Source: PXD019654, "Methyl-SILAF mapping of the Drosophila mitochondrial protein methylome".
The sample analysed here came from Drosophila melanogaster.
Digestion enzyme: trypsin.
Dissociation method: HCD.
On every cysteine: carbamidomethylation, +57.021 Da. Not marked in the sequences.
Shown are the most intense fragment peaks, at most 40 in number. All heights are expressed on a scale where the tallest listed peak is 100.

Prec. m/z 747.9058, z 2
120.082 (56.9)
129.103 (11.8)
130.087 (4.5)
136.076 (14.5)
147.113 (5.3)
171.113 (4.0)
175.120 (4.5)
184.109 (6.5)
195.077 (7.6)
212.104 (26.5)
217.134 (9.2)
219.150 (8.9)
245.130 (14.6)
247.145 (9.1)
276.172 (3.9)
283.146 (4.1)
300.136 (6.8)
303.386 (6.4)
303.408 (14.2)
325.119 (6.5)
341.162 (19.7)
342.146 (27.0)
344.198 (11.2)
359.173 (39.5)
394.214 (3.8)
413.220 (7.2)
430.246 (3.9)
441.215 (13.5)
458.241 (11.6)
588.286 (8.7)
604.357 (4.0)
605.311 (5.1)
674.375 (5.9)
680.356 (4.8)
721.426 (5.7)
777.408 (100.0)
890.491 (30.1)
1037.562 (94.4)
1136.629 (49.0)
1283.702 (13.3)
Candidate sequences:
1. NPFVFLPFGFGPR, high
Modified residues: none; Chemical formula: C76H103N17O15; Share of listed intensity explained: 85%; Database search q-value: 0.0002; Observed mass: 1493.797 Da
Interpreted peaks:
- imm F, 120.082
- y_1, 175.120
- a_2, 184.109
- b_2-NH3, 195.077
- b_2, 212.104
- int. PF-CO, 217.134
- int. FV-CO, 219.150
- int. PF, 245.130
- int. FV, 247.145
- b_3-H2O, 341.162
- b_3-NH3, 342.146
- int. PFV, 344.198
- b_3, 359.173
- int. FVF, 394.214
- a_4, 430.246
- b_4-NH3, 441.215
- b_4, 458.241
- b_5-NH3, 588.286
- int. PFVFL, 604.357
- b_5, 605.311
- y_6, 680.356
- y_7, 777.408
- y_8, 890.491
- y_9, 1037.562
- y_10, 1136.629
- y_11, 1283.702